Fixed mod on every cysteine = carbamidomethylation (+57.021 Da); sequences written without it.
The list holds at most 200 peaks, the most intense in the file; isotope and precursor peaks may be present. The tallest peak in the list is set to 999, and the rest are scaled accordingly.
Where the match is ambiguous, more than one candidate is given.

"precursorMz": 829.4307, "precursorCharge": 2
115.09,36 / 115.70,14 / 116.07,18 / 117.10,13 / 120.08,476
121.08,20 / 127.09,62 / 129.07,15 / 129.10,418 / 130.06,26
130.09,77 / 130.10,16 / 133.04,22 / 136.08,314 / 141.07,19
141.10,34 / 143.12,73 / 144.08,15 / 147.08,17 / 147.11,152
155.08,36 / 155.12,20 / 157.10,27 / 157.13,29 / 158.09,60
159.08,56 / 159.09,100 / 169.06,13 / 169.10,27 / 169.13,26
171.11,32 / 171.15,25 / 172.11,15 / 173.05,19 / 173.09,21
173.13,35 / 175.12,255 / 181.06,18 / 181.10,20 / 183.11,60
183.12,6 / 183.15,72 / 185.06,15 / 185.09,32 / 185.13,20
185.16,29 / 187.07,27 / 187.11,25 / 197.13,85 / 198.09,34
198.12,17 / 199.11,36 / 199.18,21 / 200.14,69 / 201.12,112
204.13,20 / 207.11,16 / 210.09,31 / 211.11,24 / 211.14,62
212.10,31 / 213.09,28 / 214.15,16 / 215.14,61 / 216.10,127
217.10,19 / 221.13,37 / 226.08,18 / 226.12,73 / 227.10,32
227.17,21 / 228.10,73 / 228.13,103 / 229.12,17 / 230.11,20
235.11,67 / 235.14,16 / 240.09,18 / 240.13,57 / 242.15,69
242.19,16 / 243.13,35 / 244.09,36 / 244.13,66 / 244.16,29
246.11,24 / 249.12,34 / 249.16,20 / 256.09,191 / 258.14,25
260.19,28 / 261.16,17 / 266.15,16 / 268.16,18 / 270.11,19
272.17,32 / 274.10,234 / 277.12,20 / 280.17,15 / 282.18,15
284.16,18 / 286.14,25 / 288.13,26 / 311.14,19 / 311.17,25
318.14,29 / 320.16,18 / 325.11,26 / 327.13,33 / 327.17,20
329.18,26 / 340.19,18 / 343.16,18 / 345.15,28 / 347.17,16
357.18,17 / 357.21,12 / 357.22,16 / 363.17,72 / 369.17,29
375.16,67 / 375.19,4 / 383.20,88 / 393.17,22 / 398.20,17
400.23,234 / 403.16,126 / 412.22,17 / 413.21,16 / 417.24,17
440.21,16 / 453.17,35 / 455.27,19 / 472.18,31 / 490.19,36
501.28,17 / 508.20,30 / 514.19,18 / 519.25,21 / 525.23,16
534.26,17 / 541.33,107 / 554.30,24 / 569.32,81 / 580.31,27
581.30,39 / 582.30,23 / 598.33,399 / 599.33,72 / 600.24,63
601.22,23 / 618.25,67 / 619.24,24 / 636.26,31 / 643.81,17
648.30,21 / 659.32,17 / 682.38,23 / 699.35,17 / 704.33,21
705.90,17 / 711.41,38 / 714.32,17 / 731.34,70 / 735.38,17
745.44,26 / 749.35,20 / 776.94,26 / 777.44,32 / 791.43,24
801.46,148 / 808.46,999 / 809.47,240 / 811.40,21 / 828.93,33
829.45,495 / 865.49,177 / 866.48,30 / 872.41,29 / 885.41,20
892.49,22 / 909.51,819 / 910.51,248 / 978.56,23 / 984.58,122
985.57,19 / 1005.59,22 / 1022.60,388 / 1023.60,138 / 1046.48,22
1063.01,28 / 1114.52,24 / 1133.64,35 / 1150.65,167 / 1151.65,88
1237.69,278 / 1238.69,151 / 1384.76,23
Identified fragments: 808.46 (y7), 909.51 (y8), 120.08 (immonium F), 598.33 (y5), 1022.60 (y9), 1237.69 (y11), 175.12 (y1), 910.51 (y8 iso1), 809.47 (y7 iso1), 274.10 (b3), 400.23 (y3), 256.09 (b3-H2O), 1150.65 (y10), 1238.69 (y11 iso1), 1023.60 (y9 iso1), 216.10 (internal-SQ), 403.16 (b4-H2O), 383.20 (y3-NH3), 1151.65 (y10 iso1), 197.13 (internal-IT-H2O), 226.12 (internal-PQ), 599.33 (y5 iso1), 363.17 (internal-FSQ), 183.15 (internal-PL-CO), 731.34 (b7-H2O), 242.15 (internal-QI), 235.11 (internal-FS), 618.25 (b6-H2O), 211.14 (internal-PL), 215.14 (internal-IT), 158.09 (y1-NH3), 159.08 (internal-GT), 581.30 (y5-NH3), 711.41 (y6), 221.13 (internal-TF-CO), 490.19 (b5-H2O), 199.11 (internal-TP), 1133.64 (y10-NH3), 249.12 (internal-TF), 198.09 (internal-SQ-H2O), 171.11 (internal-TP-CO), 636.26 (b6), 508.20 (b5), 345.15 (internal-FSQ-H2O), 580.31 (y5-H2O), 329.18 (internal-SQI), 311.17 (internal-SQI-H2O), 246.11 (a3), 791.43 (y7-NH3), 619.24 (b6-NH3), 1384.76 (y12), 582.30 (y5-NH3 iso1), 393.17 (internal-GTFS), 892.49 (y8-NH3), 181.10 (internal-TP-H2O), 749.35 (b7), 121.08 (immonium F iso1), 327.17 (internal-TPQ), 217.10 (internal-FS-H2O), 141.07 (internal-GT-H2O), 173.05 (b2), 198.12 (internal-PQ-CO), 207.11 (internal-FS-CO), 214.15 (internal-QI-CO)
Putative peptide: DGTFSQITPLPTPQR
Posterior probability: 0.99
Other possibilities: -
Mods: none; Molecular formula: C73H116N20O24; Theoretical neutral mass: 1656.8471 Da; Matched intensity: 57%; Bond coverage: 11 of 14; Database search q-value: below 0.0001; Species: Phaeodactylum tricornutum; Neutral mass: 1656.847 Da

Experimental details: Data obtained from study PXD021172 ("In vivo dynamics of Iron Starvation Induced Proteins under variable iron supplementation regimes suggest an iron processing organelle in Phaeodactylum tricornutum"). The biological material was derived from Phaeodactylum tricornutum. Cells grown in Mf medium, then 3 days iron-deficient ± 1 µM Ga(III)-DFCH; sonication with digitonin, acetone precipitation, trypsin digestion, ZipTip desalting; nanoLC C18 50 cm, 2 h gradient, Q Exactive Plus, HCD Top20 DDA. Conditions of this sample: material: cells. Cleavage enzyme: trypsin. Instrument | Q Exactive Plus.